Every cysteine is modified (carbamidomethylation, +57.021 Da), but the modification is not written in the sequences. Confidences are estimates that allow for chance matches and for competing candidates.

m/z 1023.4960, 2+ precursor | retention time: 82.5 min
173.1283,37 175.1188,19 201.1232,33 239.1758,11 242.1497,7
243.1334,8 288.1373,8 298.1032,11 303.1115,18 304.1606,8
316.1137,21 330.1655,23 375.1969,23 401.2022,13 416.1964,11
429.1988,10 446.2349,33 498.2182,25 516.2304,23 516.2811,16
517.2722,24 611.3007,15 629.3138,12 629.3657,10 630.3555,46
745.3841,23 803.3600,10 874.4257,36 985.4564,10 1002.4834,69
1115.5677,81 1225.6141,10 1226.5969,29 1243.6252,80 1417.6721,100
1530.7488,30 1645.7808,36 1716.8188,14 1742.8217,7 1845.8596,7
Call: [Carbamyl]-SLEADLMQLQEDLAAAER
P(correct): 0.99
Competing matches: none
Formula: C84H140N24O33S | Error: +1.9 ppm | Explained intensity: 56% | Backbone bonds with an ion: 11 of 17 | Taxon: Homo sapiens | Precursor neutral mass: 2044.977 Da
Peak assignments: 175.1188 = y1, 242.1497 = internal QL, 243.1334 = internal LE, 298.1032 = internal EAD-H2O, 304.1606 = y2, 316.1137 = internal EAD, 375.1969 = y3, 429.1988 = internal LEAD, 446.2349 = y4, 517.2722 = y5, 630.3555 = y6, 745.3841 = y7, 803.3600 = b7, 874.4257 = y8, 985.4564 = y9-NH3, 1002.4834 = y9, 1115.5677 = y10, 1225.6141 = y11-H2O, 1226.5969 = y11-NH3, 1243.6252 = y11, 1742.8217 = b16

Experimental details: The biological source of the sample is Homo sapiens. Sample conditions: clinical group: histologically normal; time: adult; material: urinary bladder; extract: SDS-PAGE gel protein fractionation; method: gel fractionation, LTQ Orbitrap Elite; fraction: 15. Digestion of the proteins employed trypsin. Frag. method: HCD.